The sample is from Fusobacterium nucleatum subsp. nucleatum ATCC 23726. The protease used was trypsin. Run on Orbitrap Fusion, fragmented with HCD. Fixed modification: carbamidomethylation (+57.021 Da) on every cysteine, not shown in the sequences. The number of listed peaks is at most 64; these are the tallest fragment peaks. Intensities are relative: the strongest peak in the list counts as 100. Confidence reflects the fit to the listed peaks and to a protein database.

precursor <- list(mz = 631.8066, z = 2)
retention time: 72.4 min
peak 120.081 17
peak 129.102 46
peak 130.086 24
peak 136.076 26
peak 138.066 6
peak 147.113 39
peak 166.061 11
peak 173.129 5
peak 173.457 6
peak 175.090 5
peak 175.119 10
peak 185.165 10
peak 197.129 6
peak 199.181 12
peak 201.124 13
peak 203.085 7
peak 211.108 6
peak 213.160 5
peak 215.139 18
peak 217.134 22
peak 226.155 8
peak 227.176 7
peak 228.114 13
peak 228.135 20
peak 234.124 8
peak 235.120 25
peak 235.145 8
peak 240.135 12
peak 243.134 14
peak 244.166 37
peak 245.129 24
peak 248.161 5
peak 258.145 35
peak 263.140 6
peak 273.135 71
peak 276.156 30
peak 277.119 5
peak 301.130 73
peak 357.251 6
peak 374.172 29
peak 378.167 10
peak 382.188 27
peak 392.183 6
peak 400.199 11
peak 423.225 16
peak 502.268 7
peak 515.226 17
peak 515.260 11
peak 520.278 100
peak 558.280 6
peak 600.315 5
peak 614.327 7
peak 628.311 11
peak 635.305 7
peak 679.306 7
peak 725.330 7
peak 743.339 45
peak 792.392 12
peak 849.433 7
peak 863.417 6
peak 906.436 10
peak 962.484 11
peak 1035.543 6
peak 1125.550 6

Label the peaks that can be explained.
y1 +K = 147.113, y2 +E = 276.156, y3 +F = 423.225, y4 +P = 520.278, y5 +D = 635.305, y7 +DI = 863.417, y8 +V = 962.484, y9 +Y = 1125.550, b2 +HY = 301.130, b3 +V = 400.199, b4 +D = 515.226, b5 +I = 628.311, b6 +D = 743.339, y1-H2O = 129.102, y1-NH3 = 130.086, y2-H2O = 258.145, y4-H2O = 502.268, b3-H2O = 382.188, b6-H2O = 725.330, a2 = 273.135, a5 = 600.315, int PF-CO = 217.134, int YV-CO = 235.145, int PF = 245.129, int YV = 263.140, int FE = 277.119, int PFE = 374.172, int YVD = 378.167, imm. F = 120.081, imm. Y = 136.076

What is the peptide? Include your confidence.
HYVDIDPFEK
Assignment confidence: confident

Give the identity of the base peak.
The ion y4 accounts for m/z 520.278: the last 4 residues (PFEK), charge 1+.